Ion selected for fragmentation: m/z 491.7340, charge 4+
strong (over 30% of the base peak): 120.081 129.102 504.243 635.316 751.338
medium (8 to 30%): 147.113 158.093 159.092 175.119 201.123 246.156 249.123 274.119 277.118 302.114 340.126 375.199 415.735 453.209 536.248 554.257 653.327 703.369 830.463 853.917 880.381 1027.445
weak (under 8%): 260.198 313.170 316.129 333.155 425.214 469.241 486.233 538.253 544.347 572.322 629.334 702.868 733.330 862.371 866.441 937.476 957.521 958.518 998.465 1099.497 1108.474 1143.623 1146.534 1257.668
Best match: SDHLTVVNAFEGW[+3.9949]EEAR
Est. probability: 0.90
Modified residues: oxidation to kynurenine on W13 | Calculated mass: 1962.9072 Da | Precursor mass error: -0.1 ppm | Matched intensity: 71% | Cleavages seen: 12 of 16 | Taxon: Homo sapiens
Marked peaks:
mz,ion
120.08,Imm-F
158.09,y1-NH3
159.09,Imm-W
175.12,y1
201.12,TV internal
246.16,y2
249.12,FE-CO internal
277.12,FE internal
333.16,NAF internal
340.13,b3
375.20,y3
425.21,a4
453.21,b4
469.24,b9²⁺
486.23,y4-H2O
504.24,y4
536.25,b5-H2O
554.26,b5
635.32,b6-H2O
653.33,b6
733.33,y6-H2O
751.34,y6
862.37,y7-H2O
866.44,b8
880.38,y7
937.48,b9
1027.45,y8

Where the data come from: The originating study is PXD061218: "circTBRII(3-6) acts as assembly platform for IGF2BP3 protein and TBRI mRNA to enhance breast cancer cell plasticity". In terms of species, the sample is from Homo sapiens. The sample: strain: MDA-MB-231; material: cell lysate; extract: RNA pull-down with biotinylated antisense probe, on-bead tryptic digest. Digested with trypsin. The fragmentation method was HCD, and the measurements were made on Orbitrap Exploris 480.